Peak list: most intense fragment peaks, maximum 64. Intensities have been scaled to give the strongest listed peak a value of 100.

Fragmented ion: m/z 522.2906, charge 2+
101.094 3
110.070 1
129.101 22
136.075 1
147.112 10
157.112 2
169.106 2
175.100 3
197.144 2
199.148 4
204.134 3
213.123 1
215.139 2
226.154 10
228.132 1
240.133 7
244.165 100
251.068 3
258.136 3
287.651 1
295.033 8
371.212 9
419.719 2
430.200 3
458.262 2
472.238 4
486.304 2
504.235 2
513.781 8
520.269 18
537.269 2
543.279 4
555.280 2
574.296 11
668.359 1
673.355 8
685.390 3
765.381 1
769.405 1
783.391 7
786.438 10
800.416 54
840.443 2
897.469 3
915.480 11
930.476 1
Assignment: KEISNIDPK
Confidence: firm
Modified residues: none; Precursor mass error: +0.7 ppm; Intensity explained: 72%; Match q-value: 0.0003; Residues whose order the peaks leave open: N5-I6
Peak identities: 129.10 [y1-H2O], 147.11 [y1], 226.15 [y2-H2O], 228.13 [y4-NH3 2+], 240.13 [b2-H2O], 244.17 [y2], 458.26 [b4], 513.78 [precursor-NH3 2+], 555.28 [b5-NH3], 668.36 [b6-NH3], 673.36 [y6], 685.39 [b6], 769.41 [y7-NH3], 783.39 [b7-NH3], 786.44 [y7], 800.42 [b7], 897.47 [b8], 915.48 [y8]

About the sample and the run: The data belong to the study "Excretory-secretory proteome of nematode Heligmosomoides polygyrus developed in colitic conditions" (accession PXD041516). The biological material was derived from Heligmosomoides polygyrus bakeri. Sample conditions: material: excretory-secretory products; time: L4 stage (6 days post infection). Cleaved with trypsin. Source instrument: LTQ Orbitrap Elite.